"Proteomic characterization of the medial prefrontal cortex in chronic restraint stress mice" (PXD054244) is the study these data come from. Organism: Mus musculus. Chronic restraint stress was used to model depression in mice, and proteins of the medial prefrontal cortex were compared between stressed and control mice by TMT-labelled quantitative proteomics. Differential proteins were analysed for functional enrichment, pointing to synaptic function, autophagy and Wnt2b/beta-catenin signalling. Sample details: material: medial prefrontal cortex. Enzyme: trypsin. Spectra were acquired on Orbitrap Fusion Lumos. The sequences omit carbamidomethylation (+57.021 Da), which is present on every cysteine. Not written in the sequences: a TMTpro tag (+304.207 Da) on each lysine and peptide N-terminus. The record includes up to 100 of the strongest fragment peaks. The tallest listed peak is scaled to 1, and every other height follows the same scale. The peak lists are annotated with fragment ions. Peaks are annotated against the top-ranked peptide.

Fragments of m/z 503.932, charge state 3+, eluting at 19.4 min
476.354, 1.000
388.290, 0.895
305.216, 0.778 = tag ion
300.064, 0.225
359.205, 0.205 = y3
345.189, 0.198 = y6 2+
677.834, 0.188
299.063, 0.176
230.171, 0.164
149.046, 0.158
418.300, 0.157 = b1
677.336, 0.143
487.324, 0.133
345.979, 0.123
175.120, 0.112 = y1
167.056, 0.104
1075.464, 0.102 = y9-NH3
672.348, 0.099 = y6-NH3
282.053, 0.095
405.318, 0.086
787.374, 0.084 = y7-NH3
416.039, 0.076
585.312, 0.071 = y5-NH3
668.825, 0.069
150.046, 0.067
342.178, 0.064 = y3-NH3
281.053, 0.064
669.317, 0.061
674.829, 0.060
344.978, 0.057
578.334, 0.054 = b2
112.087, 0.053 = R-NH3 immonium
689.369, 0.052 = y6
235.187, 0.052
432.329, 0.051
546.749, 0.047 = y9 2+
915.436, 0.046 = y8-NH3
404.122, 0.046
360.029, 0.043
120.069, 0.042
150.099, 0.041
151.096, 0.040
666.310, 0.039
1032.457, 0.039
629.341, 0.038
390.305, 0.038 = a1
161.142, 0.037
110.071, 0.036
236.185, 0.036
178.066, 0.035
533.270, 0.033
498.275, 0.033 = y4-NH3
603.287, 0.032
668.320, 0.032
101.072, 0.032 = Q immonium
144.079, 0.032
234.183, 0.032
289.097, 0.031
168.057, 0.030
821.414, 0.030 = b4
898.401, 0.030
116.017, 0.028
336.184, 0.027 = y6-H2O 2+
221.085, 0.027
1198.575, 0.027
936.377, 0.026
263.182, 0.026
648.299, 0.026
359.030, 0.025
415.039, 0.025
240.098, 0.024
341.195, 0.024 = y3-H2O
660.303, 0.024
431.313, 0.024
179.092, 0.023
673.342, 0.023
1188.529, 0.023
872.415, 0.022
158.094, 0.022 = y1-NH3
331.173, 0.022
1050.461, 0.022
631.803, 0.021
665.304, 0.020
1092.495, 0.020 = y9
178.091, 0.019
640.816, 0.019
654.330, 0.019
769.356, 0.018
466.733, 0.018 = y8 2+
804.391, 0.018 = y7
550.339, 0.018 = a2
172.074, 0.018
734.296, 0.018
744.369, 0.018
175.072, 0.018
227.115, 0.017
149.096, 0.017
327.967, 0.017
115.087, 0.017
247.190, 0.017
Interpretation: LCQDSSRPSR
Confidence: firm
Modifications: only the fixed ones | Calculated monoisotopic mass: 1508.7690 Da | Share of listed intensity explained: 31% | Backbone bonds with an ion: 6 of 9 | From protein: Serine/threonine-protein kinase DCLK2 (Dclk2, Q6PGN3) | Residues: 705-714 | Organism: Mus musculus | Order taken from the database: S5-R7, P8-S9